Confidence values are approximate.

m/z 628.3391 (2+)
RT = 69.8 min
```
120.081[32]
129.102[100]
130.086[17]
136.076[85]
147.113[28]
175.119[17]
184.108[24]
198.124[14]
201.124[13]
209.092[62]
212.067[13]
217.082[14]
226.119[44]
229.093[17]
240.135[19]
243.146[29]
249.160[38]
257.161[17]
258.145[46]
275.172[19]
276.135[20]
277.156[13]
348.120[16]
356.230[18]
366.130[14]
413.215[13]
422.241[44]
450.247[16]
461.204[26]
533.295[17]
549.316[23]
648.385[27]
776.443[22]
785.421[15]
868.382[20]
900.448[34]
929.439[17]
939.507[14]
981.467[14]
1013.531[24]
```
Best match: NKIDYSIFQK
ID confidence: 99%
Alternative assignments: nothing close
Modified residues: none | Formula: C58H90N14O17 | Calculated mass: 1254.6608 Da | Share of listed intensity explained: 58% | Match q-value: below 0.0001 | Protein's organism: Fusobacterium nucleatum
Fragment matches:
mz,ion
120.08,imm F
129.10,y1-18
130.09,y1-17
136.08,imm Y
147.11,y1
201.12,int. SI
226.12,b2-17
243.15,b2
257.16,y2-18
258.15,y2-17
275.17,y2
276.14,int. FQ
348.12,int. DYS-18
356.23,b3
366.13,int. DYS
422.24,y3
785.42,y6
900.45,y7
1013.53,y8
Probably co-isolated: NNSYQVVAFGR/2 at m/z 627.82, with y1 175.12, b2 229.09, y4 450.25, y5 549.32, y6 648.39, y7 776.44, y8 939.51

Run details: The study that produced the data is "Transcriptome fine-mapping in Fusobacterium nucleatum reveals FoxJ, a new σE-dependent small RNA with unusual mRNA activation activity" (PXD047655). organism=Fusobacterium nucleatum subsp. nucleatum ATCC 23726. The sample: strain: ATCC 23726; material: cells; genome: NZ_CP028109.1. Proteins were cut into peptides with trypsin. Recorded with HCD fragmentation (instrument: Orbitrap Fusion).